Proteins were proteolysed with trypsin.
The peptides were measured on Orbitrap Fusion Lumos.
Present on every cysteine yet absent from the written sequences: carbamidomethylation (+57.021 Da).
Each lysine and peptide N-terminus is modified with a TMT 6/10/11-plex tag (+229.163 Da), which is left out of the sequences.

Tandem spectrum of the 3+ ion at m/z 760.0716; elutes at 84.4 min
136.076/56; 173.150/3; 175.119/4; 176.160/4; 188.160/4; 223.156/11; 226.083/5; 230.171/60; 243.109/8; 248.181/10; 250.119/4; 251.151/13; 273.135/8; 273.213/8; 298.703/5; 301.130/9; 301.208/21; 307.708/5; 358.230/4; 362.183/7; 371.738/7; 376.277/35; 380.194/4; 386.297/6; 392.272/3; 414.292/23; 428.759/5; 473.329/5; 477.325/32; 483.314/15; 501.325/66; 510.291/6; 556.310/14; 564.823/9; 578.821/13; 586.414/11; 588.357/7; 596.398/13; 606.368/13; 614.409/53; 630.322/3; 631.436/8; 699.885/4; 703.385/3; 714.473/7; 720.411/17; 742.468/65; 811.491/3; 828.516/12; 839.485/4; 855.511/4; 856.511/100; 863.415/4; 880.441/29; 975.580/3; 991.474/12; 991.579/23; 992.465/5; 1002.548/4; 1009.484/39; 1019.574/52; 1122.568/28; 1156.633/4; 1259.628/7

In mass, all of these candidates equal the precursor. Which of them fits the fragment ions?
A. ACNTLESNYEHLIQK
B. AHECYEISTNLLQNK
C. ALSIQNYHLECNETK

C, that is, ALSIQNYHLECNETK.

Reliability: 0.99
Fragment ions: {"856.51": "b6", "501.33": "b3", "742.47": "b5", "230.17": "tag ion", "136.08": "immonium Y", "614.41": "b4", "1019.57": "b7", "1009.48": "y6", "376.28": "y1", "477.33": "y2", "880.44": "y5", "1122.57": "y7", "414.29": "b2", "991.58": "a7", "301.21": "b1", "720.41": "y4", "483.31": "b3-H2O", "578.82": "b8^2+", "251.15": "internal-HL", "606.37": "y3", "596.40": "b4-H2O", "991.47": "y6-H2O", "828.52": "a6", "586.41": "a4", "223.16": "internal-HL-CO", "301.13": "internal-YH", "273.21": "a1", "243.11": "internal-QN", "273.14": "internal-YH-CO", "588.36": "y3-H2O", "1259.63": "y8", "362.18": "internal-HLE-H2O", "714.47": "a5", "386.30": "a2", "992.47": "y6-NH3", "473.33": "a3", "863.42": "y5-NH3", "839.49": "b6-NH3", "1156.63": "b8", "699.89": "b10^2+", "1002.55": "b7-NH3", "380.19": "internal-HLE", "703.39": "y4-NH3", "630.32": "y8^2+"}